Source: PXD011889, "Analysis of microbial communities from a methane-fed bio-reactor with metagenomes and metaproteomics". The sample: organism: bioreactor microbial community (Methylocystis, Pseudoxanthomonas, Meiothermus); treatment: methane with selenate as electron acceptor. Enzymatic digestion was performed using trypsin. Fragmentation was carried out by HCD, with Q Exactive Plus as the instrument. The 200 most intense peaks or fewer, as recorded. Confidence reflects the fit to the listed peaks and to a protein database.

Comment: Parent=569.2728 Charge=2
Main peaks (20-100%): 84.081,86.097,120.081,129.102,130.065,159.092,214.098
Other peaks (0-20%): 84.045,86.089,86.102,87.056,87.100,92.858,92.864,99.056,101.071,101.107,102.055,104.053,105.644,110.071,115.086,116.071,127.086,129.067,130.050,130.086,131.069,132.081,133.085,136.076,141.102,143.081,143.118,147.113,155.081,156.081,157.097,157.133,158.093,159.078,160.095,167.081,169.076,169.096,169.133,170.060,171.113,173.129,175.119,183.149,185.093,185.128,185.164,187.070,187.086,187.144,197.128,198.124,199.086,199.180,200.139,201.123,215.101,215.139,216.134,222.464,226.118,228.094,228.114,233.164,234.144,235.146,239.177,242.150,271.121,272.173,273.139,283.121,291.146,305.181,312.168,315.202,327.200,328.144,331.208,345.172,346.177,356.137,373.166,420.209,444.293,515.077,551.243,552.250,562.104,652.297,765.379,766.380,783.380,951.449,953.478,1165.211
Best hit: WWLTMN[Deamidated]ASK (very high)
Modified residues: deamidation on N6 | Monoisotopic mass: 1136.5325 Da | Precursor error: -1.2 ppm | Matched intensity: 46% | Cleavages seen: 8 of 8 | Source protein: PRC-barrel domain-containing protein (LMG27198_19970, A0A9W6LRV2) | Residues: 137-145 | Order taken from the database: none
Peak identities:
- 147.113: y1
- 234.144: y2
- 305.181: y3
- 420.209: y4
- 551.243: y5
- 652.297: y6
- 765.379: y7
- 951.449: y8
- 373.166: b2
- 129.102: y1-H2O
- 130.086: y1-NH3
- 216.134: y2-H2O
- 345.172: a2
- 346.177: internal-LTM
- 84.081: Imm-K-NH3
- 86.097: Imm-L/I
- 101.107: Imm-K
- 104.053: Imm-M
- 159.092: Imm-W
- 87.100: Imm-L/I iso1
- 160.095: Imm-W iso1
- 235.146: y2 iso1
- 552.250: y5 iso1
- 766.380: y7 iso1